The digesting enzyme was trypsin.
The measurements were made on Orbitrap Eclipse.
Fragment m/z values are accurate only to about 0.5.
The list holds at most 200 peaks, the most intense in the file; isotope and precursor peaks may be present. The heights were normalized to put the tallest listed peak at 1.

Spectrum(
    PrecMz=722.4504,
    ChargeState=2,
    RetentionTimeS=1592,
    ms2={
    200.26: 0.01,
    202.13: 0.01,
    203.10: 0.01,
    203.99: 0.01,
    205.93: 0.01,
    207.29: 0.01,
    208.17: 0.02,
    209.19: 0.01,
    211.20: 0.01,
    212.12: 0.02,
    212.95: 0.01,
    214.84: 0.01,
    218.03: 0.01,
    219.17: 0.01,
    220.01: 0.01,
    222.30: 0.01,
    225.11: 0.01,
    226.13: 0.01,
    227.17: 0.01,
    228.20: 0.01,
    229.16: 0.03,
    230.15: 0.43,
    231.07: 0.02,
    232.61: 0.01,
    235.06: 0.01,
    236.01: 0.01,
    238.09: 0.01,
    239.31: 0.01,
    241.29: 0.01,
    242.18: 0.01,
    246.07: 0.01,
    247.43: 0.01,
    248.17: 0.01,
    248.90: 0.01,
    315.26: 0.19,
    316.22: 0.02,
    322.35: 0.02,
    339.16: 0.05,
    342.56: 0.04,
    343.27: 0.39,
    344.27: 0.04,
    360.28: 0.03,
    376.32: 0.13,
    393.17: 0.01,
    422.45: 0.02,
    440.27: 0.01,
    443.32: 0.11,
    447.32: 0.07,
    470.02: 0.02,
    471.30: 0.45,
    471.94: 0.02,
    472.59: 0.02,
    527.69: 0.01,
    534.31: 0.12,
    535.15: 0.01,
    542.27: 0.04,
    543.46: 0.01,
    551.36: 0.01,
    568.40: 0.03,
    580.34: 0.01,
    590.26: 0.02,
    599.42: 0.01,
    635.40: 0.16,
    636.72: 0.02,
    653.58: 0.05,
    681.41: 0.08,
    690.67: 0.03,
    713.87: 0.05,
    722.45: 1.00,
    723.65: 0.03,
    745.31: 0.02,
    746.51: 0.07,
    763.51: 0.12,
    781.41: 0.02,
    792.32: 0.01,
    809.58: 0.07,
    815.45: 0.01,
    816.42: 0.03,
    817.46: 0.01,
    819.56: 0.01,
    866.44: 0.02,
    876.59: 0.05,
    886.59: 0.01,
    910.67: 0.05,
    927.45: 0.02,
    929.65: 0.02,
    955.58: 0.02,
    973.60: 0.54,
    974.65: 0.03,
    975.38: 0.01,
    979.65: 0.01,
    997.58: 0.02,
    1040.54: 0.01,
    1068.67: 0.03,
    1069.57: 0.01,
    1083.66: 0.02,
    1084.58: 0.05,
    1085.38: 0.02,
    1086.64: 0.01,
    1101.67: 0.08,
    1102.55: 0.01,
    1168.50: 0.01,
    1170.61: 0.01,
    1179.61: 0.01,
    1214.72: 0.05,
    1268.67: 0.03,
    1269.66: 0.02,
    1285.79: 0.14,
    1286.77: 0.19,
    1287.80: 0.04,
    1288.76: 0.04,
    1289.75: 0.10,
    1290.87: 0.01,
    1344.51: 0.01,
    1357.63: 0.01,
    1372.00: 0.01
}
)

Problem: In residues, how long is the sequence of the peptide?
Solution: Peptide length = 9 residues.

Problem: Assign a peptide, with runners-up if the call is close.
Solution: (+229.16)-LQPIQTSAK(+229.16)
Certainty: 99%

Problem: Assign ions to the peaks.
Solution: 973.60 = y7, 471.30 = b2, 343.27 = b1, 315.26 = a1, 635.40 = y4, 376.32 = y1, 534.31 = y3, 763.51 = y5, 443.32 = a2, 681.41 = b4, 1101.67 = y8, 447.32 = y2, 746.51 = y5-NH3, 809.58 = b5, 1084.58 = y8-NH3, 876.59 = y6, 910.67 = b6, 568.40 = b3, 1068.67 = b8, 974.65 = y7 iso1, 997.58 = b7, 1083.66 = y8-H2O, 955.58 = y7-H2O, 535.15 = y3 iso1, 979.65 = b7-H2O, 1069.57 = b8 iso1, 1102.55 = y8 iso1

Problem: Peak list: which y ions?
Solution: y1, y2, y3, y4, y5, y6, y7 and y8.